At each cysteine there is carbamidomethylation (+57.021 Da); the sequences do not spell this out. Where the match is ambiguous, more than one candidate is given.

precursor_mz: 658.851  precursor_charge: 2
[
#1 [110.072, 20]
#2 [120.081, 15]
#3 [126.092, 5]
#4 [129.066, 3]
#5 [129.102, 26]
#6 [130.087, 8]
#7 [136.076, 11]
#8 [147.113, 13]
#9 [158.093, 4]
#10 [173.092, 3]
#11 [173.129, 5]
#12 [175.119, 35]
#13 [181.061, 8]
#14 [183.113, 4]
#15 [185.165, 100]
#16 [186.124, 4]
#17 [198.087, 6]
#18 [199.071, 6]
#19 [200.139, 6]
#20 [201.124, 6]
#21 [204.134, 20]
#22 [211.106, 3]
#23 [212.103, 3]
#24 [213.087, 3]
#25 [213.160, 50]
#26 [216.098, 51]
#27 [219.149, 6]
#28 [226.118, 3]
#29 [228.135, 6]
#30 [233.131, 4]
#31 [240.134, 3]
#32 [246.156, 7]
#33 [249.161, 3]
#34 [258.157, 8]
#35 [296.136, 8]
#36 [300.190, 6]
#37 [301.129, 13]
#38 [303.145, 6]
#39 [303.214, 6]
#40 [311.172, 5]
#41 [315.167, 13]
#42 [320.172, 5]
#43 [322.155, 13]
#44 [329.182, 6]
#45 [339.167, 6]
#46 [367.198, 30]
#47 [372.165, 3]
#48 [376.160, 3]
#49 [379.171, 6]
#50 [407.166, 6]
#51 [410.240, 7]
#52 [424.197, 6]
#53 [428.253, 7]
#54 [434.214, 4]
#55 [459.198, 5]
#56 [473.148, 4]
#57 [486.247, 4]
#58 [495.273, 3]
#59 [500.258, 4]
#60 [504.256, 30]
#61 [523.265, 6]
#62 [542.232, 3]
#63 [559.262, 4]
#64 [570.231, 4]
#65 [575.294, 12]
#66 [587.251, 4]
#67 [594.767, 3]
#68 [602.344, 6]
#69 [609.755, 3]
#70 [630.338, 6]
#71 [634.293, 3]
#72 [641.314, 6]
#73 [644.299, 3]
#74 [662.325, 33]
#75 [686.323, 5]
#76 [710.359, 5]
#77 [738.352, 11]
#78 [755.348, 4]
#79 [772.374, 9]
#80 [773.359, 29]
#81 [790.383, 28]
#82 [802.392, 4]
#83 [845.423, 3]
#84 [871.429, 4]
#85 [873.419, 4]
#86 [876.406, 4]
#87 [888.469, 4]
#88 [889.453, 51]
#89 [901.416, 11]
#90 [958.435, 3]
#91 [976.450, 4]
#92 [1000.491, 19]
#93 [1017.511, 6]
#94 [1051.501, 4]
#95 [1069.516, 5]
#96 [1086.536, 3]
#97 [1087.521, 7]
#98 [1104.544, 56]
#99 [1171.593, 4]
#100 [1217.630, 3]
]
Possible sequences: {"VLSQVQSAHYGK": 0.99}
Chemical formula: C58H93N17O18; Backbone bonds with an ion: 11 of 11; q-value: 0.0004; Order not shown by the fragments: none
Annotation:
| m/z | ion |
|---|---|
| 147.11 | y1 |
| 204.13 | y2 |
| 367.20 | y3 |
| 504.26 | y4 |
| 575.29 | y5 |
| 662.33 | y6 |
| 790.38 | y7 |
| 889.45 | y8 |
| 1017.51 | y9 |
| 1104.54 | y10 |
| 1217.63 | y11 |
| 213.16 | b2 |
| 300.19 | b3 |
| 428.25 | b4 |
| 129.10 | y1-H2O |
| 130.09 | y1-NH3 |
| 186.12 | y2-H2O |
| 486.25 | y4-H2O |
| 772.37 | y7-H2O |
| 773.36 | y7-NH3 |
| 1000.49 | y9-NH3 |
| 500.26 | y9-H2O 2+ |
| 1086.54 | y10-H2O |
| 1087.52 | y10-NH3 |
| 410.24 | b4-H2O |
| 185.17 | a2 |
| 173.13 | int LS-CO |
| 183.11 | int LS-H2O |
| 198.09 | int SQ-H2O |
| 200.14 | int QV-CO |
| 201.12 | int LS |
| 216.10 | int SQ |
| 228.14 | int QV |
| 296.14 | int SAH |
| 301.13 | int HY |
| 311.17 | int LSQ-H2O |
| 315.17 | int SQV |
| 329.18 | int LSQ |
| 372.17 | int AHY |
| 424.20 | int QSAH |
| 459.20 | int SAHY |
| 110.07 | immonium H |
| 136.08 | immonium Y |

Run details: Species in the dataset: Spodoptera frugiperda and Trichoplusia ni. Conditions of this sample: strain: Sf21; material: cells; extract: tryptic peptides, high pH reversed-phase prefractionated; method: MaxQuant Andromeda peak list, HCD FTMS. enzyme=trypsin. Peaks come from MaxQuant's processed lists, in which most multiply charged fragments are given as 1+.